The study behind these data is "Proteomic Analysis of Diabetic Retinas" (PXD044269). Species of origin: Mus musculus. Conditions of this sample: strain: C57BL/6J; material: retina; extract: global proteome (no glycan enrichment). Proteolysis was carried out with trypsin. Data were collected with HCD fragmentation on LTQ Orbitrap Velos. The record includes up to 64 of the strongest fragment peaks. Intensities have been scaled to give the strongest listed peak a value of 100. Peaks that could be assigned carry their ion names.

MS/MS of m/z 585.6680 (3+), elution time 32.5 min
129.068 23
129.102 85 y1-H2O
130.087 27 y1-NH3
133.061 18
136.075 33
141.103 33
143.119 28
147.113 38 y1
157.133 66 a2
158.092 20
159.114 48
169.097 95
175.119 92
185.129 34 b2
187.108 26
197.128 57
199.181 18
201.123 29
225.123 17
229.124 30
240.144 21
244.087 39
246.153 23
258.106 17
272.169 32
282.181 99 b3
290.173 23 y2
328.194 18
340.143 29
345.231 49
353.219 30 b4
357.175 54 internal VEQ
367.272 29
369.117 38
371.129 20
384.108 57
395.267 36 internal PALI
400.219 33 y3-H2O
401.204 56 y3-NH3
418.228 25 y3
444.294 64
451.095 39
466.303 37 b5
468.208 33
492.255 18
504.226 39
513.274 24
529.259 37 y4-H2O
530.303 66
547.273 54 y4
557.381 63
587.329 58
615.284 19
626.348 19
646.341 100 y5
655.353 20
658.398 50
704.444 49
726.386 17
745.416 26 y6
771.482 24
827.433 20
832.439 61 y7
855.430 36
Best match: IAPALISSGISVVEQE(+14.02)K
Certainty: 90%
Mods: methylation on E16
Molecular formula: C78H135N19O26
Theoretical neutral mass: 1753.9826 Da
Mass error: -0.2 ppm
Matched intensity: 37%
Backbone bonds with an ion: 11 of 16
Species: Mus musculus
Neutral mass: 1753.982 Da